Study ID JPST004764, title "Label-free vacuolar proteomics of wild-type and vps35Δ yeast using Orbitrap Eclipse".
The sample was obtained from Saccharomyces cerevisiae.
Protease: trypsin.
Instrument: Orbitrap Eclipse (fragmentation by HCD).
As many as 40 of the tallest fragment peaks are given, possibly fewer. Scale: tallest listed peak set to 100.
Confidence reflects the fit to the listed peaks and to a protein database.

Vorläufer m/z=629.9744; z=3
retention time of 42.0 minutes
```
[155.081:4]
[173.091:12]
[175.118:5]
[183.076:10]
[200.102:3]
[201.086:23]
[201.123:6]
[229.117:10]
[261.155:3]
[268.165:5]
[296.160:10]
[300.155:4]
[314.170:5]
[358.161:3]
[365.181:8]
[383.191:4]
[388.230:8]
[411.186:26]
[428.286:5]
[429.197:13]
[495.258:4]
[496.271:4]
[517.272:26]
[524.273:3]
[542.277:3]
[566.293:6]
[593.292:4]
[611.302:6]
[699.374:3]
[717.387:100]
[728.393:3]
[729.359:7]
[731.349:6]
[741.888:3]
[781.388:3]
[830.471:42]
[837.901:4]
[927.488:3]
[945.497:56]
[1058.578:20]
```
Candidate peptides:
#1 GMGDVVAVTGDGTNDAPALK: tentative, 60%
Neutral mass: 1886.901 Da
Annotation:
428.286 → y4
728.393 → y7
729.359 → b8